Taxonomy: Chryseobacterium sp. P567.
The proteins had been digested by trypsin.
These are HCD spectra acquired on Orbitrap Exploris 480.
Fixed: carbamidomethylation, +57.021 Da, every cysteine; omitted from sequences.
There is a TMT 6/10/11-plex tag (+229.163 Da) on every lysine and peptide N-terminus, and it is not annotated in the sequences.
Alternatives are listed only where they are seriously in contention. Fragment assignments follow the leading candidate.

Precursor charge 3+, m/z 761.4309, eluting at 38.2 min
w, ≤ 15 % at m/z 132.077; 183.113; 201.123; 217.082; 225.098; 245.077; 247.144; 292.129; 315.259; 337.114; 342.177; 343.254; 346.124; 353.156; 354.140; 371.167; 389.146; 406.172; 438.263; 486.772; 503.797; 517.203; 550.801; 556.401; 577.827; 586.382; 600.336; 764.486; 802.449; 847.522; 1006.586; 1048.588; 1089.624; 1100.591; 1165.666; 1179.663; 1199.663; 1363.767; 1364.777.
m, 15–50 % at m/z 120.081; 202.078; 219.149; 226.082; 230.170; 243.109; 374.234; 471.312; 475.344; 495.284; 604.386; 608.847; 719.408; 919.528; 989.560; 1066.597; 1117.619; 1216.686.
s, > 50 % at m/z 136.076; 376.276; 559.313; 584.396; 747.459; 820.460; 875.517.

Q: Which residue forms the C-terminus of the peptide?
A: Lysine, written K.

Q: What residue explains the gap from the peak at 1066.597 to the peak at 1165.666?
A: The spacing comes out at 99.069. That corresponds to valine (V), residue mass 99.068.

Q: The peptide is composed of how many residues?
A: Length: 15 residues.

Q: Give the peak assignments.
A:
- 376.276: y1 +K
- 475.344: y2 +V
- 604.386: y3 +E
- 719.408: y4 +D
- 820.460: y5 +T
- 919.528: y6 +V
- 1066.597: y7 +F
- 1165.666: y8 +V
- 343.254: b1 +I
- 471.312: b2 +Q
- 584.396: b3 +L
- 747.459: b4 +Y
- 875.517: b5 +Q
- 989.560: b6 +N
- 1117.619: b7 +Q
- 1216.686: b8 +V
- 1363.767: b9 +F
- 802.449: y5-H2O
- 1048.588: y7-H2O
- 1100.591: b7-NH3
- 1199.663: b8-NH3
- 315.259: a1
- 556.401: a3
- 847.522: a5
- 1089.624: a7
- 183.113: internal VT-H2O
- 201.123: internal VT
- 217.082: internal TD
- 219.149: internal VF-CO
- 243.109: internal QN
- 245.077: internal DE
- 247.144: internal VF
- 292.129: internal YQ
- 342.177: internal NQV
- 346.124: internal TDE
- 371.167: internal QNQ
- 406.172: internal YQN
- 120.081: F immonium
- 136.076: Y immonium
- 230.170: cleaved tag
- 1364.777: b9 isotope

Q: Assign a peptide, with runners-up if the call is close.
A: IQLYQNQVFVTDEVK (almost certain)

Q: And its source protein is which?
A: Chaperone protein HtpG (htpG, A0AAD1DWK9, Chryseobacterium indologenes), residues 300 to 314; the same sequence is also encoded elsewhere (other genes: 3).

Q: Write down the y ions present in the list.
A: y1, y2, y3, y4, y5, y6, y7 and y8.

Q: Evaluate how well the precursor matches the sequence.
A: Using the theoretical m/z of 761.4314, one obtains an error of -0.7 ppm.

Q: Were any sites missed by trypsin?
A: None present.